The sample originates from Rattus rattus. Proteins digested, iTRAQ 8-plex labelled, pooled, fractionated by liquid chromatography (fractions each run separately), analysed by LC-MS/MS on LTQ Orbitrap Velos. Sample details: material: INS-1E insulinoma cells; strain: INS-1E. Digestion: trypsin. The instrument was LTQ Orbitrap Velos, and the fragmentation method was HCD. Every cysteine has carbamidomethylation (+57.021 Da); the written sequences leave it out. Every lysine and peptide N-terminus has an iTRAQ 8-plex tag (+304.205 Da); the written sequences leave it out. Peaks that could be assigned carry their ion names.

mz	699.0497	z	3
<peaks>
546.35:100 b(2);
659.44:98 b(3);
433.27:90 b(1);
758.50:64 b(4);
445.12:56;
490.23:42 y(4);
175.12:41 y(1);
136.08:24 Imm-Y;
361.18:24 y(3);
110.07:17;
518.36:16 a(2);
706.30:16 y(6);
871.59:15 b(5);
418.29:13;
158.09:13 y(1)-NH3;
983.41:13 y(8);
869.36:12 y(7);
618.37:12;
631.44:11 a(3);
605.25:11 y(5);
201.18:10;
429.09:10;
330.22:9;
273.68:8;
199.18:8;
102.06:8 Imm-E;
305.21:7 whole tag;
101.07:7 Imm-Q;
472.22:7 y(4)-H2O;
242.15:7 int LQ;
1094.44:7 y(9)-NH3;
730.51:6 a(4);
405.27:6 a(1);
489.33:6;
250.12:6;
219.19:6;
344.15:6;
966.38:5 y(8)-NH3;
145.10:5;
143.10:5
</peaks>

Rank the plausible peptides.
QLLVLLQNYTDEGER
Assignment confidence: confident, 99%

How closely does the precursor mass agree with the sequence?
With a calculated m/z of 699.0494, the error comes to +0.4 ppm.

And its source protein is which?
Ribonuclease P/MRP protein subunit POP5 (Pop5, A6J1W1, Rattus norvegicus), residues 138 to 152.

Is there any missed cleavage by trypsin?
Zero.

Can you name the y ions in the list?
y1, y3, y4, y5, y6, y7 and y8.